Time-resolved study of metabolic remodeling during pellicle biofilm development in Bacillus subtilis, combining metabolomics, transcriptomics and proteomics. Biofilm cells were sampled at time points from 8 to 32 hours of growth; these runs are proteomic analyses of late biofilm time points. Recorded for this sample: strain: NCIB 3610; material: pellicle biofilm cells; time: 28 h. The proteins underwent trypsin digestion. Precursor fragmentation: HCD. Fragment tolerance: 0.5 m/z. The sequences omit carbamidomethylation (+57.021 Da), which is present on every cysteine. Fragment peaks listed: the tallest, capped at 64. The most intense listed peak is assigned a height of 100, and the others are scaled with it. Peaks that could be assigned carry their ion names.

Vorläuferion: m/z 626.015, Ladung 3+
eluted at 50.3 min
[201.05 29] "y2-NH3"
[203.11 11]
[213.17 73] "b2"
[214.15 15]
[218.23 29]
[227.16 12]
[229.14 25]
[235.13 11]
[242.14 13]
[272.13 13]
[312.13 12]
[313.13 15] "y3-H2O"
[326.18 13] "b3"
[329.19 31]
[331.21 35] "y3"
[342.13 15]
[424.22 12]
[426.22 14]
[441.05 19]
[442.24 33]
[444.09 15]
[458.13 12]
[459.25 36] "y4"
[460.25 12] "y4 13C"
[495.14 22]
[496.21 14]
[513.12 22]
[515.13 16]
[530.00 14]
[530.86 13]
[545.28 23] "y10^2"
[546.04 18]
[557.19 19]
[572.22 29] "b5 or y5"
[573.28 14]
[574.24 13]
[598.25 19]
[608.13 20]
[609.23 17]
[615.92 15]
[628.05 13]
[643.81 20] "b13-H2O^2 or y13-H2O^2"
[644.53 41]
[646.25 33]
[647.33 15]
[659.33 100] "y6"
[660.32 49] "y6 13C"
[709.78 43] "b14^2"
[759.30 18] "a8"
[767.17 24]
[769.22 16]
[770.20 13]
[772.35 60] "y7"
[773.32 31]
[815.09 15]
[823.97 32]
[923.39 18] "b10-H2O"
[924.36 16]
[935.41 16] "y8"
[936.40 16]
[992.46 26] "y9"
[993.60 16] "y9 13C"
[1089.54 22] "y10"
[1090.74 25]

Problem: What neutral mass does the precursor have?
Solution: The value is 1875.023 Da, the product of (m/z − 1.00728) and 3.

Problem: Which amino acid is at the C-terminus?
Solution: K (lysine).

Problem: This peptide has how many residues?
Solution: 18 residues in total.

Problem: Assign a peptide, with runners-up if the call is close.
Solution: VIIDMGTGPGYLSIQLAK - confident, 99%

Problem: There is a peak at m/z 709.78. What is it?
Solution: m/z 709.78 = b14^2; the first 14 residues (VIIDMGTGPGYLSI), charge 2+.

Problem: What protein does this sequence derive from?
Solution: Uncharacterized protein YxbB (yxbB, P46326), residues 39 to 56.

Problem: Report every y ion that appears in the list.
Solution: y3, y4, y6, y7, y8, y9 and y10.